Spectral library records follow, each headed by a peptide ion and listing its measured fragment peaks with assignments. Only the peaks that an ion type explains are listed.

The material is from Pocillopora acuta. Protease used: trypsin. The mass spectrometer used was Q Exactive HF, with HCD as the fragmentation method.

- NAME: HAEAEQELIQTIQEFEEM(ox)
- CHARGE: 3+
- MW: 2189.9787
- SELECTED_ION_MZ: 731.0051
   Product m/z      rel. int.            ion
--------------------------------------------
       166.053             46            y_1
       231.097             15      y_2-CH4SO
       277.085             45        y_2-H2O
       295.096             18            y_2
       398.167             20          b_7++
       454.710             15          b_8++
       538.219             23            b_5
       666.276             24            b_6
       795.324             88            b_7
       880.421             17            a_8
       908.410            100            b_8
      1021.490             56            b_9
      1149.555             15           b_10
      1232.587             18       b_11-H2O
      1250.593             14           b_11
Conf.: 90%